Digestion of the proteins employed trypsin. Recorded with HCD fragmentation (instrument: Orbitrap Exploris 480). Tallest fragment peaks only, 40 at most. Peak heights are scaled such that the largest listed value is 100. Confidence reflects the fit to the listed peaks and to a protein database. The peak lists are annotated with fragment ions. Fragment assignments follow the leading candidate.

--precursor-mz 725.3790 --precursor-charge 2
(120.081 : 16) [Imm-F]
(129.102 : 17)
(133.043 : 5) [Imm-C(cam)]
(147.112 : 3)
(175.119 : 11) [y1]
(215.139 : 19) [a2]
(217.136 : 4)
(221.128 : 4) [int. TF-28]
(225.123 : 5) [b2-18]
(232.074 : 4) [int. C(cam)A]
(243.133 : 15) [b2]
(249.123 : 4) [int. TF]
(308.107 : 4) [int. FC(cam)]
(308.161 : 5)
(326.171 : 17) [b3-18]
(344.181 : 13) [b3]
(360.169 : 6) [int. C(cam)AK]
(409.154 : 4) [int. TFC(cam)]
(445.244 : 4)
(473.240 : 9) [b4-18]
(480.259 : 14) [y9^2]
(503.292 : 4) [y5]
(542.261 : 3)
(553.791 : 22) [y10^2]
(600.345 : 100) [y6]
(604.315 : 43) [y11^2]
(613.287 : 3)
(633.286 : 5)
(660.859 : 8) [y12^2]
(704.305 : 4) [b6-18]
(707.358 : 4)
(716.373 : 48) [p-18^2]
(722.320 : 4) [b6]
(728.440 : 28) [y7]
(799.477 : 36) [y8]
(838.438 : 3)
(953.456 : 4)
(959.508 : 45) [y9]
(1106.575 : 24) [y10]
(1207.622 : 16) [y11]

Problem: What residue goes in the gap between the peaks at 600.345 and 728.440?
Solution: Difference 128.095, in line with lysine (K) (residue mass 128.095).

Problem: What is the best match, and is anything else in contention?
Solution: ELTFC(cam)AKPGATVR
How sure: 99%
Could also be: -

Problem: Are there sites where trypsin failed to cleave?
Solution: No missed sites.

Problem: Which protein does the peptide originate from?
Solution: Cobalt-precorrin-4 C(11)-methyltransferase (cbiF, A0A6N2U9V2, Bacteroides intestinalis), residues 504 to 516; the same sequence is also encoded elsewhere (other genes: 2).

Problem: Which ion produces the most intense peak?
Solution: That's y6 at m/z 600.345, in other words the last 6 residues (PGATVR), charge 1+.